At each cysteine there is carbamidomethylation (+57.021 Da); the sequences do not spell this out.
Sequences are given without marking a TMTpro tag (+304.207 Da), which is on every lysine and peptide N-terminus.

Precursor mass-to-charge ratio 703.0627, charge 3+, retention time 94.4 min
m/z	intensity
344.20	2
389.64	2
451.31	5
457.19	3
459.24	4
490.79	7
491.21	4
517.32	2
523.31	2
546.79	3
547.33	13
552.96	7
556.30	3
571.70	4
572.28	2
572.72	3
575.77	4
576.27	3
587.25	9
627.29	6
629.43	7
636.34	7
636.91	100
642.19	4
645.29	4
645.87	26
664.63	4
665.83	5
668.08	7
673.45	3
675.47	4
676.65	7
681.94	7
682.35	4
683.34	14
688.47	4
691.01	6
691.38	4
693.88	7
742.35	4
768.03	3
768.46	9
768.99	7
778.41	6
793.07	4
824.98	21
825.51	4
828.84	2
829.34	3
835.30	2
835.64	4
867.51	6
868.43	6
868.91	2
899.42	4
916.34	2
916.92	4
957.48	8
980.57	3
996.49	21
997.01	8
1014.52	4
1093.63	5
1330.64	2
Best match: TQLGYLIGQSGILSQQP
P(correct): 0.90
PTMs: only the fixed ones | Elemental formula: C88[13C]7H156N22[15N]2O29 | Calculated monoisotopic mass: 2106.1646 Da | Error: +0.8 ppm | Explained intensity: 27% | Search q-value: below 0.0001 | Protein: Regulatory protein (KY5_4239c, A0A291QCN5) | Location: 309-325 | Precursor neutral mass: 2106.166 Da | Order not shown by the fragments: T1-Y5, G11-I12, S14-P17
Matched peaks:
y4+ 459.24
b2-NH3+ 517.32
b7++ 547.33
y5+ 572.28
b3-H2O+ 629.43
b10++ 683.34
y7+ 742.35
b12++ 768.46
b13++ 824.98
y8+ 829.34
b5+ 867.51
y9+ 957.48
b6+ 980.57
b16++ or y10-H2O+ 996.49
y10+ 1014.52
b7+ 1093.63

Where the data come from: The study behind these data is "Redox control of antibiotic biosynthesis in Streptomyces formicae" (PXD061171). The biological material was derived from Streptomyces formicae. Recorded for this sample: material: whole-cell biomass; medium: SFM agar; time: 5 days growth. Proteins were proteolysed with trypsin. For these measurements the instrument was Orbitrap Eclipse and fragmentation was done by CID. MS2 resolution: low (0.5 m/z tolerance).